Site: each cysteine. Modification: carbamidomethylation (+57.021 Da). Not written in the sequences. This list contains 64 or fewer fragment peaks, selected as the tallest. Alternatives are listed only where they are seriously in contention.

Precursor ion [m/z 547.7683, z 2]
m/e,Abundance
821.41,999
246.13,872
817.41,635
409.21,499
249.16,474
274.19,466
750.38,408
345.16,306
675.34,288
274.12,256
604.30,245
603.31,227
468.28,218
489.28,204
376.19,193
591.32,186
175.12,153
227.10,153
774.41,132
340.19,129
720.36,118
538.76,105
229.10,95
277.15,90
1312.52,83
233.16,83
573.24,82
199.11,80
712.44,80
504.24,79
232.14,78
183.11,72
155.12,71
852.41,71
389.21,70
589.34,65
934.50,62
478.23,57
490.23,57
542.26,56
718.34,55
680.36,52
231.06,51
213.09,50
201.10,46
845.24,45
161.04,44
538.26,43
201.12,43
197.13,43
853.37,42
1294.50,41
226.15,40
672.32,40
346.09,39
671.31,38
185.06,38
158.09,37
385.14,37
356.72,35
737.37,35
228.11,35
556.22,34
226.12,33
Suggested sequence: CLAFVDDVR 99%
Modifications: only the fixed ones
Elemental formula: C47H75N13O15S
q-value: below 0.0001
Source protein: KAT8 regulatory NSL complex subunit 2 (Kansl2, Q8BQR4)
Order taken from the database: none
Peak labels: 175.12 -> y1, 274.19 -> y2, 389.21 -> y3, 504.24 -> y4, 603.31 -> y5, 750.38 -> y6, 821.41 -> y7, 934.50 -> y8, 274.12 -> b2, 345.16 -> b3, 158.09 -> y1-NH3, 246.13 -> a2, 538.76 -> prec-H2O^2, 231.06 -> int DD

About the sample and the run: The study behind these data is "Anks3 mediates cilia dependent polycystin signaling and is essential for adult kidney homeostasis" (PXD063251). Species sampled: Mus musculus. Cleaved with trypsin. The experiment used Q Exactive Plus as its mass spectrometer.